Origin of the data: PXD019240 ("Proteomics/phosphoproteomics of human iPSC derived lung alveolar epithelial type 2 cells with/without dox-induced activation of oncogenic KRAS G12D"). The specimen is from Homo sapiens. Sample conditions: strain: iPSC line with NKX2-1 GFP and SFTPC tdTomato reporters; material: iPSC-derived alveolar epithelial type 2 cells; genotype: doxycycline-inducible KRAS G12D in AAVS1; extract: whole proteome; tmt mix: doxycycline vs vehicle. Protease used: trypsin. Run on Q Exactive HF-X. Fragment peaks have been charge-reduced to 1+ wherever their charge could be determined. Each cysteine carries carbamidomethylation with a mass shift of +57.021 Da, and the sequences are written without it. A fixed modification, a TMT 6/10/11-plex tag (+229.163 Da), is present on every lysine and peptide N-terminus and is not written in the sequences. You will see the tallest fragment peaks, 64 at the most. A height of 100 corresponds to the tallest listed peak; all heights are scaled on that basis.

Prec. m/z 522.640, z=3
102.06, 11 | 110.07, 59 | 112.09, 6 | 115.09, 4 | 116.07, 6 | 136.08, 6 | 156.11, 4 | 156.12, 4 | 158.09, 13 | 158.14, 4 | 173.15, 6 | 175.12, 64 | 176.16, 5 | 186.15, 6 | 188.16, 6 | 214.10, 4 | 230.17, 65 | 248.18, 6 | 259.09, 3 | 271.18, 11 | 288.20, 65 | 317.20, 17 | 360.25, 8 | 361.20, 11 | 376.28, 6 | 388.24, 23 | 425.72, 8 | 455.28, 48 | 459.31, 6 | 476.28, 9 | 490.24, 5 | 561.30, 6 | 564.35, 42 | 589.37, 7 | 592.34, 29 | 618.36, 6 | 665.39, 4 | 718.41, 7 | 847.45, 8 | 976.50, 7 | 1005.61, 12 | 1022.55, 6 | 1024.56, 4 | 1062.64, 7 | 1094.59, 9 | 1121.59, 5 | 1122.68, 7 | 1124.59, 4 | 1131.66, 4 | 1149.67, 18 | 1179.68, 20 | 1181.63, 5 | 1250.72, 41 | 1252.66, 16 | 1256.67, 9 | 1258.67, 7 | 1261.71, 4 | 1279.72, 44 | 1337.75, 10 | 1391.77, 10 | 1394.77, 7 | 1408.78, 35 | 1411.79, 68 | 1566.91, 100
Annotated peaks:
y1 +R: 175.12
y2 +I: 288.20
y5 +GSE: 561.30
b1 +S: 317.20
b2 +A: 388.24
b5 +PYK: 1005.61
b6 +G: 1062.64
b7 +S: 1149.67
y1-NH3: 158.09
y2-NH3: 271.18
b7-H2O: 1131.66
a2: 360.25
YKGS internal: 665.39
Imm-E: 102.06
Imm-R-NH3: 112.09
Imm-Y: 136.08
cleaved tag: 230.17
Sequences that fit:
- SAPYKGSEIR 99%
Mods: only the fixed ones
Molecular formula: C64[13C]8H118N16[15N]2O20
Theoretical neutral mass: 1564.8979 Da
Source protein: Cyclin-L2 (CCNL2, Q96S94)
Residues: 435-444
Stretches of unproven order: P3-K5